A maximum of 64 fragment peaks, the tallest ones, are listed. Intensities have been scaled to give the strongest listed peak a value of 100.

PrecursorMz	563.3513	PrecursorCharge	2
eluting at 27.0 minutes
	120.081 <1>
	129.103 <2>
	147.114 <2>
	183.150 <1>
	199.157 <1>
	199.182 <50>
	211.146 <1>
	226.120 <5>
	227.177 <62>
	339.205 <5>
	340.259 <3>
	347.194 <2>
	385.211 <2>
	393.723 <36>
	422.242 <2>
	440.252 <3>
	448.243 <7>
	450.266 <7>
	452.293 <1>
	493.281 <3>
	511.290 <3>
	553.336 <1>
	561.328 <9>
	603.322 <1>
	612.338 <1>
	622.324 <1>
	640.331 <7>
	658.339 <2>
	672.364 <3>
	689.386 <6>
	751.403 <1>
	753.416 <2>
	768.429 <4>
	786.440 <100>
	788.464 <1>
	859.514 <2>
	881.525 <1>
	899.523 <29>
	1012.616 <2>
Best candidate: LIIPQLTAEK - confident, 99%
Formula: C52H92N12O15
Calculated mass: 1124.6805 Da
Precursor error: +6.7 ppm
Backbone bonds with an ion: 8 of 9
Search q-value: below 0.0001
Taxon: Acididesulfobacillus acetoxydans
Peak assignments:
m/z 129.103: y1-H2O
m/z 147.114: y1
m/z 183.150: IP-CO internal
m/z 199.182: a2
m/z 211.146: IP internal
m/z 226.120: PQ internal
m/z 227.177: b2
m/z 339.205: IPQ internal
m/z 340.259: b3
m/z 347.194: y3
m/z 385.211: y7-NH3²⁺
m/z 393.723: y7²⁺
m/z 440.252: PQLT internal
m/z 448.243: y4
m/z 450.266: y8²⁺
m/z 452.293: IIPQ internal
m/z 511.290: PQLTA internal
m/z 561.328: y5
m/z 640.331: PQLTAE internal
m/z 672.364: y6-NH3
m/z 689.386: y6
m/z 768.429: y7-H2O
m/z 786.440: y7
m/z 899.523: y8
m/z 1012.616: y9

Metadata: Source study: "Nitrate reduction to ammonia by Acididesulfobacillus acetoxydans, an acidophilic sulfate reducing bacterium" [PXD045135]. Species sampled: Acididesulfobacillus acetoxydans. Proteins were cut into peptides with trypsin. Acquisition details: instrument Orbitrap Exploris 480, fragmentation HCD.